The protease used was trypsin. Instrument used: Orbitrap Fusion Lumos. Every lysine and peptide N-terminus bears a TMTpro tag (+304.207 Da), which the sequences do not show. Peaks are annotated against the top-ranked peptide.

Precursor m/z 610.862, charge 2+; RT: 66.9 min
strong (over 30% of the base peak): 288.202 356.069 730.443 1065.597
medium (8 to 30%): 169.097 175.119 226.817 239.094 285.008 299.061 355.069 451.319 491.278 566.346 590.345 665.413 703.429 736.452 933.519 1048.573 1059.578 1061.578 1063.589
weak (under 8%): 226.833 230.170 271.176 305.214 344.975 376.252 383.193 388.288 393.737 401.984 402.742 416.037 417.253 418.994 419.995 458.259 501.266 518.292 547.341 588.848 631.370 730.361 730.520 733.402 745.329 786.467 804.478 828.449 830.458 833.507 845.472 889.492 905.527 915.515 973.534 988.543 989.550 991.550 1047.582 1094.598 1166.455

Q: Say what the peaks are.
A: 175.119 -> y1 +R, 288.202 -> y2 +L, 518.292 -> y4 +TE, 631.370 -> y5 +L, 730.443 -> y6 +V, 845.472 -> y7 +D, 376.252 -> b1 +A, 491.278 -> b2 +D, 590.345 -> b3 +V, 703.429 -> b4 +L, 804.478 -> b5 +T, 933.519 -> b6 +E, 271.176 -> y2-17, 501.266 -> y4-17, 828.449 -> y7-17, 786.467 -> b5-18, 915.515 -> b6-18, 905.527 -> a6, 305.214 -> whole tag

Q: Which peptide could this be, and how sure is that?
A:
  ADVLTELR, probability 0.99